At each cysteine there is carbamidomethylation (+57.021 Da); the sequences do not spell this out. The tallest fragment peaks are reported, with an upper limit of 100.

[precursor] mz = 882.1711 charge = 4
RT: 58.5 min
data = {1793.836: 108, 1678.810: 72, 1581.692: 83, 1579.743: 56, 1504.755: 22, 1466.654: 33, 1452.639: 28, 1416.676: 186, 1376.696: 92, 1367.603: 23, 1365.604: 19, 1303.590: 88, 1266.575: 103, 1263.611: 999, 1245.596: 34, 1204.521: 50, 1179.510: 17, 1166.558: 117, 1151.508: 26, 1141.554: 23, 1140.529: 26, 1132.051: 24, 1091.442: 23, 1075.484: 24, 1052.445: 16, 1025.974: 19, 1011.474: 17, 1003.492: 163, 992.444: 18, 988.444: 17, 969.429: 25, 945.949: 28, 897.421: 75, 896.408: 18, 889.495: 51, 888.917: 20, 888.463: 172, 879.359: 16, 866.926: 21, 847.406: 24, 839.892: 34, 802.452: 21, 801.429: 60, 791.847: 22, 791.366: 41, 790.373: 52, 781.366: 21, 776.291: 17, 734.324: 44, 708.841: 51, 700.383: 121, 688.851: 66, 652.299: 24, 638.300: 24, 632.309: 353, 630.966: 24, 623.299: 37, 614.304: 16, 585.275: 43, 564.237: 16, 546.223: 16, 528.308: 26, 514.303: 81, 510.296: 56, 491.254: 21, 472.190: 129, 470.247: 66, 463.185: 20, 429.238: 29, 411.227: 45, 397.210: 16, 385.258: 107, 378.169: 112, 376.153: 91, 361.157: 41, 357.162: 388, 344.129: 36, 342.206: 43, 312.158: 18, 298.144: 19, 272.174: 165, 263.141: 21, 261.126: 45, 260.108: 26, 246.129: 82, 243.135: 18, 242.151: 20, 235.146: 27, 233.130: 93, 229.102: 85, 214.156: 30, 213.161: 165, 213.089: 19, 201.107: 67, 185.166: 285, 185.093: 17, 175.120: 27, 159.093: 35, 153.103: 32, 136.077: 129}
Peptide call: VIESVSSDGHEYIYVDPMQLPYDSTWELPR (0.99)
Mass error: +3.0 ppm
Share of listed intensity explained: 83%
Source protein: Platelet-derived growth factor receptor beta (PDGFRB, P09619)
Organism: Homo sapiens
Precursor neutral mass: 3524.655 Da
Stretches of unproven order: V1-I2, S6-H10
Fragment assignments: {"y10": 1263.611, "int. PMQ": 357.162, "y10^2+": 632.309, "a2": 185.166, "b13": 1416.676, "y7": 888.463, "b2": 213.161, "y2": 272.174, "y8": 1003.492, "int. DPMQ": 472.190, "immonium Y": 136.077, "y5": 700.383, "y9": 1166.558, "int. YVD": 378.169, "b16": 1793.836, "y3": 385.258, "int. PY-CO": 233.130, "y11": 1376.696, "int. PYD": 376.153, "b12": 1303.590, "int. PM": 229.102, "y4": 514.303, "b16^2+": 897.421, "b15": 1678.810, "int. PM-CO": 201.107, "y11^2+": 688.851, "int. PMQL": 470.247, "y6": 801.429, "b5-H2O": 510.296, "b14": 1579.743, "b14^2+": 790.373, "b13^2+": 708.841, "int. PY": 261.126, "b4-H2O": 411.227, "b3": 342.206, "y10-H2O^2+": 623.299, "int. DPM": 344.129, "immonium W": 159.093, "y10-H2O": 1245.596, "int. QL-CO": 214.156, "b4": 429.238, "b17^2+": 945.949, "y1": 175.120, "int. YV-CO": 235.146, "b11": 1140.529, "b5": 528.308, "int. MQ": 260.108, "b20^2+": 1132.051, "b12^2+": 652.299, "y12": 1504.755, "int. IYVD": 491.254, "y14^2+": 866.926, "int. YV": 263.141, "b14-H2O^2+": 781.366, "int. PYDS": 463.185, "int. QL": 242.151, "int. DP": 213.089, "int. IE": 243.135, "int. VDP": 312.158, "b10": 1011.474, "int. DP-CO": 185.093, "int. PYDST": 564.237}

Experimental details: The sample under study is from Homo sapiens. The proteins had been digested by trypsin. Frag. method: HCD.